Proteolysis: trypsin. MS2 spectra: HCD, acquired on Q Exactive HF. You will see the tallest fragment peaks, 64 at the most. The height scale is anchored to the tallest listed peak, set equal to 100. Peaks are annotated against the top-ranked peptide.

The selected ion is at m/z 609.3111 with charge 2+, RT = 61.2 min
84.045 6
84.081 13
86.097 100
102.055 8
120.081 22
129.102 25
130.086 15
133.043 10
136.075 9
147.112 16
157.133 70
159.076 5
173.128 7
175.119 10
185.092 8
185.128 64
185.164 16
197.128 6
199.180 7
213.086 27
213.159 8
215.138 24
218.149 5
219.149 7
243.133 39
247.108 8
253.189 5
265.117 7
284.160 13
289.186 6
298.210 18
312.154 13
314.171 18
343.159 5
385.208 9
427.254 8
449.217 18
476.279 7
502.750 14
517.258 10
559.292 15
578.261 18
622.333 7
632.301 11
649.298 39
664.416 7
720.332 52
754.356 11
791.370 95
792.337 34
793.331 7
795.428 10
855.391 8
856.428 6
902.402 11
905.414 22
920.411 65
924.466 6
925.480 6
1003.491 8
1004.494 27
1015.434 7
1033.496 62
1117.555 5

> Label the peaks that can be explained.
mz,ion
147.112,y1 +K
218.149,y2 +A
289.186,y3 +A
449.217,y4 +C(cam)
578.261,y5 +E
649.298,y6 +A
720.332,y7 +A
791.370,y8 +A
920.411,y9 +E
1033.496,y10 +L
185.128,b2 +AI
298.210,b3 +L
427.254,b4 +E
129.102,y1-H2O
130.086,y1-NH3
902.402,y9-H2O
157.133,a2
215.138,internal LE-CO
243.133,internal LE
314.171,internal LEA
343.159,internal EAAA
385.208,internal LEAA
84.045,immonium E-H2O
84.081,immonium K-NH3
86.097,immonium L/I
102.055,immonium E
133.043,immonium C(cam)

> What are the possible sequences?
AILEAAAEC(cam)AAK, almost certain, 99%

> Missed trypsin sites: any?
None were missed.

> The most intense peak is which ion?
That's immonium L/I at m/z 86.097, in other words the immonium ion of leucine or isoleucine.

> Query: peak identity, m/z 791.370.
m/z 791.370 is labelled y8, which refers to the last 8 residues (AAAECAAK), charge 1+.